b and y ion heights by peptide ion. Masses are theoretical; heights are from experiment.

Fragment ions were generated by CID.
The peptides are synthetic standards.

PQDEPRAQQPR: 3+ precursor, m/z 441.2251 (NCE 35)
m/z=175.119, I=1 <y1>
m/z=226.119, I=7 <b2>
m/z=264.648, I=1 <y4²⁺>
m/z=272.172, I=1 <y2>
m/z=300.167, I=1 <y5²⁺>
m/z=341.146, I=5 <b3>
m/z=362.175, I=1 <b6²⁺>
m/z=378.217, I=1 <y6²⁺>
m/z=397.693, I=1 <b7²⁺>
m/z=400.230, I=1 <y3>
m/z=426.744, I=100 <y7²⁺>
m/z=461.723, I=1 <b8²⁺>
m/z=470.188, I=18 <b4>
m/z=491.265, I=7 <y8²⁺>
m/z=525.752, I=1 <b9²⁺>
m/z=528.289, I=1 <y4>
m/z=548.778, I=40 <y9²⁺>
m/z=567.241, I=1 <b5>
m/z=574.278, I=1 <b10²⁺>
m/z=599.326, I=1 <y5>
m/z=612.808, I=25 <y10²⁺>
m/z=723.342, I=1 <b6>
m/z=794.379, I=1 <b7>
m/z=852.480, I=1 <y7>
m/z=922.438, I=1 <b8>
m/z=1050.496, I=1 <b9>

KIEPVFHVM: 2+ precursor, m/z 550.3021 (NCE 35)
m/z=242.186, I=3 <b2>
m/z=249.127, I=13 <y2>
m/z=267.131, I=1 <y4²⁺>
m/z=284.179, I=1 <b5²⁺>
m/z=365.191, I=1 <y6²⁺>
m/z=371.229, I=12 <b3>
m/z=386.186, I=9 <y3>
m/z=426.242, I=100 <b7²⁺>
m/z=468.282, I=5 <b4>
m/z=475.777, I=61 <b8²⁺>
m/z=486.255, I=6 <y8²⁺>
m/z=533.254, I=11 <y4>
m/z=567.350, I=4 <b5>
m/z=632.323, I=1 <y5>
m/z=714.419, I=16 <b6>
m/z=729.375, I=31 <y6>
m/z=851.477, I=21 <b7>
m/z=858.418, I=14 <y7>
m/z=950.546, I=2 <b8>
m/z=971.502, I=17 <y8>

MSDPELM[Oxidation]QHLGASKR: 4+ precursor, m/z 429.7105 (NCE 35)
m/z=130.753, I=1 <y3³⁺>
m/z=175.119, I=3 <y1>
m/z=195.627, I=1 <y3²⁺>
m/z=211.134, I=1 <y6³⁺>
m/z=219.080, I=7 <b2>
m/z=231.145, I=1 <y4²⁺>
m/z=299.507, I=1 <y8³⁺>
m/z=303.214, I=1 <y2>
m/z=316.198, I=5 <y6²⁺>
m/z=334.107, I=5 <b3>
m/z=348.519, I=3 <y9³⁺>
m/z=386.213, I=11 <y10³⁺>
m/z=390.246, I=2 <y3>
m/z=448.757, I=2 <y8²⁺>
m/z=461.578, I=100 <y12³⁺>
m/z=499.921, I=79 <y13³⁺>
m/z=518.305, I=3 <y5>
m/z=522.274, I=11 <y9²⁺>
m/z=528.931, I=77 <y14³⁺>
m/z=560.202, I=3 <b5>
m/z=578.816, I=8 <y10²⁺>
m/z=628.276, I=1 <b11²⁺>
m/z=631.389, I=1 <y6>
m/z=643.338, I=1 <y11²⁺>
m/z=673.286, I=2 <b6>
m/z=691.864, I=19 <y12²⁺>
m/z=749.378, I=1 <y13²⁺>
m/z=768.448, I=1 <y7>
m/z=771.358, I=1 <b14²⁺>
m/z=896.506, I=1 <y8>

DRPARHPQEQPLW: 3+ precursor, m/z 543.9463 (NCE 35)
m/z=185.098, I=1 <b3²⁺>
m/z=205.097, I=8 <y1>
m/z=272.135, I=1 <b2>
m/z=298.667, I=1 <b5²⁺>
m/z=318.181, I=1 <y2>
m/z=367.196, I=1 <b6²⁺>
m/z=369.188, I=1 <b3>
m/z=415.234, I=5 <y3>
m/z=440.225, I=1 <b4>
m/z=479.752, I=1 <b8²⁺>
m/z=544.273, I=1 <b9²⁺>
m/z=596.326, I=1 <b5>
m/z=608.302, I=26 <b10²⁺>
m/z=631.325, I=1 <y10²⁺>
m/z=656.829, I=1 <b11²⁺>
m/z=672.335, I=1 <y5>
m/z=679.852, I=1 <y11²⁺>
m/z=713.371, I=100 <b12²⁺>
m/z=733.385, I=1 <b6>
m/z=757.902, I=1 <y12²⁺>
m/z=800.394, I=1 <y6>
m/z=830.438, I=1 <b7>
m/z=897.446, I=1 <y7>
m/z=958.497, I=1 <b8>
m/z=1087.539, I=1 <b9>

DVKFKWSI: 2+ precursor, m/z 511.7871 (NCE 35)
m/z=215.103, I=5 <b2>
m/z=219.134, I=7 <y2>
m/z=267.158, I=1 <y4²⁺>
m/z=340.692, I=1 <y5²⁺>
m/z=343.198, I=3 <b3>
m/z=404.739, I=78 <y6²⁺>
m/z=405.213, I=78 <y3>
m/z=446.240, I=16 <b7²⁺>
m/z=454.274, I=100 <y7²⁺>
m/z=490.266, I=17 <b4>
m/z=533.308, I=9 <y4>
m/z=618.361, I=7 <b5>
m/z=680.377, I=57 <y5>
m/z=804.440, I=8 <b6>
m/z=808.472, I=28 <y6>
m/z=891.472, I=4 <b7>
m/z=907.540, I=1 <y7>

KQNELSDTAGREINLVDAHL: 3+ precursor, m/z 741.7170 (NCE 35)
m/z=228.116, I=1 <y4²⁺>
m/z=257.161, I=1 <b2>
m/z=269.161, I=9 <y2>
m/z=340.198, I=19 <y3>
m/z=371.204, I=1 <b3>
m/z=391.214, I=1 <y7²⁺>
m/z=408.198, I=1 <b7²⁺>
m/z=447.756, I=1 <y8²⁺>
m/z=455.225, I=8 <y4>
m/z=458.722, I=1 <b8²⁺>
m/z=494.241, I=1 <b9²⁺>
m/z=500.246, I=2 <b4>
m/z=512.277, I=1 <y9²⁺>
m/z=554.293, I=6 <y5>
m/z=590.328, I=2 <y10²⁺>
m/z=600.802, I=2 <b11²⁺>
m/z=613.330, I=3 <b5>
m/z=618.838, I=2 <y11²⁺>
m/z=654.357, I=4 <y12²⁺>
m/z=667.377, I=5 <y6>
m/z=700.362, I=3 <b6>
m/z=704.881, I=38 <y13²⁺>
m/z=721.865, I=10 <b13²⁺>
m/z=762.394, I=3 <y14²⁺>
m/z=778.887, I=10 <b14²⁺>
m/z=781.420, I=7 <y7>
m/z=805.910, I=18 <y15²⁺>
m/z=815.389, I=19 <b7>
m/z=835.429, I=18 <b15²⁺>
m/z=862.452, I=23 <y16²⁺>
m/z=884.963, I=21 <b16²⁺>
m/z=894.504, I=3 <y8>
m/z=916.437, I=3 <b8>
m/z=926.974, I=10 <y17²⁺>
m/z=977.995, I=100 <b18²⁺>
m/z=983.995, I=50 <y18²⁺>
m/z=987.474, I=3 <b9>
m/z=1023.547, I=1 <y9>
m/z=1044.496, I=1 <b10>
m/z=1048.024, I=36 <y19²⁺>
m/z=1179.648, I=1 <y10>
m/z=1200.597, I=1 <b11>
m/z=1236.670, I=1 <y11>
m/z=1307.707, I=1 <y12>
m/z=1329.639, I=1 <b12>
m/z=1408.754, I=2 <y13>
m/z=1442.723, I=1 <b13>
m/z=1610.813, I=1 <y15>

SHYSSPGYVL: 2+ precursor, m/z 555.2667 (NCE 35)
m/z=225.098, I=1 <b2>
m/z=231.170, I=11 <y2>
m/z=281.616, I=1 <b5²⁺>
m/z=330.143, I=1 <b6²⁺>
m/z=358.654, I=1 <b7²⁺>
m/z=388.162, I=1 <b3>
m/z=394.234, I=1 <y3>
m/z=440.185, I=12 <b8²⁺>
m/z=451.255, I=1 <y4>
m/z=489.719, I=100 <b9²⁺>
m/z=511.751, I=1 <y9²⁺>
m/z=548.308, I=3 <y5>
m/z=562.226, I=2 <b5>
m/z=635.340, I=1 <y6>
m/z=659.278, I=1 <b6>
m/z=716.300, I=1 <b7>
m/z=722.372, I=1 <y7>
m/z=879.363, I=32 <b8>
m/z=885.435, I=1 <y8>
m/z=978.432, I=7 <b9>
m/z=1022.494, I=1 <y9>

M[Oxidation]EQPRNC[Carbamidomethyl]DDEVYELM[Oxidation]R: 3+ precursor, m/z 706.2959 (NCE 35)
m/z=218.123, I=1 <y3²⁺>
m/z=277.085, I=6 <b2>
m/z=322.154, I=4 <y2>
m/z=364.176, I=7 <y5²⁺>
m/z=386.674, I=3 <b6²⁺>
m/z=405.144, I=15 <b3>
m/z=413.710, I=7 <y6²⁺>
m/z=435.238, I=11 <y3>
m/z=466.689, I=3 <b7²⁺>
m/z=478.231, I=3 <y7²⁺>
m/z=502.197, I=2 <b4>
m/z=524.203, I=7 <b8²⁺>
m/z=535.745, I=3 <y8²⁺>
m/z=564.281, I=29 <y4>
m/z=581.716, I=12 <b9²⁺>
m/z=593.258, I=3 <y9²⁺>
m/z=646.238, I=60 <b10²⁺>
m/z=658.298, I=10 <b5>
m/z=673.274, I=15 <y10²⁺>
m/z=695.772, I=61 <b11²⁺>
m/z=727.344, I=100 <y5>
m/z=730.295, I=2 <y11²⁺>
m/z=772.341, I=3 <b6>
m/z=777.303, I=19 <b12²⁺>
m/z=808.346, I=4 <y12²⁺>
m/z=826.413, I=22 <y6>
m/z=841.825, I=18 <b13²⁺>
m/z=856.872, I=82 <y13²⁺>
m/z=898.367, I=8 <b14²⁺>
m/z=920.901, I=27 <y14²⁺>
m/z=932.371, I=1 <b7>
m/z=955.455, I=9 <y7>
m/z=971.884, I=5 <b15²⁺>
m/z=985.423, I=4 <y15²⁺>
m/z=1047.398, I=3 <b8>
m/z=1070.482, I=7 <y8>
m/z=1162.425, I=1 <b9>
m/z=1185.509, I=2 <y9>
m/z=1291.468, I=4 <b10>
m/z=1345.540, I=1 <y10>
m/z=1390.536, I=2 <b11>
m/z=1795.726, I=1 <b14>

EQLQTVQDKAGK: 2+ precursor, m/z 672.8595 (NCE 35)
m/z=204.134, I=7 <y2>
m/z=258.108, I=14 <b2>
m/z=275.171, I=20 <y3>
m/z=371.193, I=7 <b3>
m/z=403.266, I=46 <y4>
m/z=423.738, I=2 <y8²⁺>
m/z=487.767, I=6 <y9²⁺>
m/z=499.251, I=3 <b4>
m/z=518.293, I=27 <y5>
m/z=544.309, I=76 <y10²⁺>
m/z=571.296, I=2 <b10²⁺>
m/z=599.807, I=25 <b11²⁺>
m/z=600.299, I=12 <b5>
m/z=608.338, I=42 <y11²⁺>
m/z=646.352, I=61 <y6>
m/z=699.367, I=10 <b6>
m/z=745.420, I=41 <y7>
m/z=827.426, I=5 <b7>
m/z=846.468, I=100 <y8>
m/z=942.453, I=19 <b8>
m/z=974.527, I=46 <y9>
m/z=1070.548, I=9 <b9>
m/z=1087.611, I=47 <y10>
m/z=1141.585, I=21 <b10>
m/z=1198.606, I=14 <b11>

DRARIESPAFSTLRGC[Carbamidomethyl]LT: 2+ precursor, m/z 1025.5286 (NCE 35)
m/z=343.172, I=1 <b3>
m/z=393.180, I=1 <y3>
m/z=450.202, I=1 <y4>
m/z=499.274, I=2 <b4>
m/z=563.290, I=1 <y10²⁺>
m/z=572.299, I=1 <b10²⁺>
m/z=606.303, I=1 <y5>
m/z=611.816, I=1 <y11²⁺>
m/z=612.358, I=2 <b5>
m/z=655.332, I=1 <y12²⁺>
m/z=666.339, I=2 <b12²⁺>
m/z=719.387, I=2 <y6>
m/z=719.853, I=2 <y13²⁺>
m/z=741.400, I=7 <b6>
m/z=776.395, I=2 <y14²⁺>
m/z=800.931, I=6 <b14²⁺>
m/z=820.435, I=5 <y7>
m/z=828.432, I=2 <b7>
m/z=829.442, I=2 <b15²⁺>
m/z=854.446, I=4 <y15²⁺>
m/z=889.965, I=6 <y16²⁺>
m/z=907.467, I=3 <y8>
m/z=909.457, I=7 <b16²⁺>
m/z=925.485, I=4 <b8>
m/z=965.999, I=36 <b17²⁺>
m/z=968.015, I=100 <y17²⁺>
m/z=1054.535, I=1 <y9>
m/z=1125.572, I=1 <y10>
m/z=1143.591, I=2 <b10>
m/z=1222.625, I=3 <y11>
m/z=1230.623, I=2 <b11>
m/z=1309.657, I=19 <y12>
m/z=1331.670, I=1 <b12>
m/z=1438.699, I=1 <y13>
m/z=1444.754, I=1 <b13>
m/z=1551.784, I=3 <y14>
m/z=1600.855, I=1 <b14>
m/z=1707.885, I=1 <y15>
m/z=1778.922, I=1 <y16>
m/z=1817.907, I=1 <b16>

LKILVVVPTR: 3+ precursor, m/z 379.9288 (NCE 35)
m/z=175.119, I=7 <y1>
m/z=178.139, I=1 <b3²⁺>
m/z=187.113, I=17 <y3²⁺>
m/z=234.681, I=1 <b4²⁺>
m/z=236.648, I=19 <y4²⁺>
m/z=242.186, I=3 <b2>
m/z=276.167, I=4 <y2>
m/z=284.215, I=7 <b5²⁺>
m/z=286.182, I=9 <y5²⁺>
m/z=333.749, I=30 <b6²⁺>
m/z=355.270, I=6 <b3>
m/z=373.219, I=100 <y3>
m/z=392.258, I=1 <y7²⁺>
m/z=431.810, I=1 <b8²⁺>
m/z=448.800, I=8 <y8²⁺>
m/z=468.354, I=3 <b4>
m/z=472.288, I=17 <y4>
m/z=482.334, I=3 <b9²⁺>
m/z=512.847, I=21 <y9²⁺>
m/z=567.423, I=11 <b5>
m/z=571.356, I=5 <y5>
m/z=666.491, I=26 <b6>
m/z=670.425, I=1 <y6>
m/z=765.560, I=7 <b7>
m/z=783.509, I=1 <y7>
m/z=896.593, I=1 <y8>

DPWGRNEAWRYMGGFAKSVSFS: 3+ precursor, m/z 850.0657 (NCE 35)
m/z=253.118, I=1 <y2>
m/z=306.648, I=1 <b5²⁺>
m/z=340.150, I=1 <y3>
m/z=363.195, I=1 <y7²⁺>
m/z=363.670, I=1 <b6²⁺>
m/z=399.166, I=1 <b3>
m/z=428.191, I=1 <b7²⁺>
m/z=439.219, I=1 <y4>
m/z=456.188, I=1 <b4>
m/z=465.240, I=1 <y9²⁺>
m/z=526.251, I=1 <y5>
m/z=559.271, I=1 <y11²⁺>
m/z=612.289, I=1 <b5>
m/z=654.346, I=2 <y6>
m/z=716.331, I=2 <b11²⁺>
m/z=725.383, I=1 <y7>
m/z=726.332, I=2 <b6>
m/z=781.852, I=2 <b12²⁺>
m/z=811.893, I=100 <y14²⁺>
m/z=838.873, I=2 <b14²⁺>
m/z=855.374, I=1 <b7>
m/z=872.451, I=1 <y8>
m/z=912.407, I=4 <b15²⁺>
m/z=926.411, I=1 <b8>
m/z=929.473, I=1 <y9>
m/z=947.926, I=11 <b16²⁺>
m/z=986.494, I=1 <y10>
m/z=1011.973, I=6 <b17²⁺>
m/z=1047.005, I=2 <y18²⁺>
m/z=1055.489, I=1 <b18²⁺>
m/z=1075.516, I=1 <y19²⁺>
m/z=1105.023, I=2 <b19²⁺>
m/z=1112.491, I=1 <b9>
m/z=1117.535, I=1 <y11>
m/z=1148.539, I=1 <b20²⁺>
m/z=1168.555, I=1 <y20²⁺>
m/z=1222.074, I=1 <b21²⁺>
m/z=1268.592, I=1 <b10>
m/z=1280.598, I=1 <y12>
m/z=1431.655, I=1 <b11>
m/z=1436.699, I=1 <y13>
m/z=1693.816, I=1 <y15>
m/z=1894.844, I=1 <b16>

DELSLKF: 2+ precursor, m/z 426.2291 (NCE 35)
m/z=166.086, I=36 <y1>
m/z=245.077, I=74 <b2>
m/z=294.181, I=8 <y2>
m/z=304.194, I=2 <y5²⁺>
m/z=343.690, I=9 <b6²⁺>
m/z=358.161, I=25 <b3>
m/z=368.716, I=1 <y6²⁺>
m/z=407.265, I=13 <y3>
m/z=445.193, I=9 <b4>
m/z=494.297, I=60 <y4>
m/z=558.277, I=19 <b5>
m/z=607.381, I=100 <y5>
m/z=686.372, I=35 <b6>
m/z=736.424, I=1 <y6>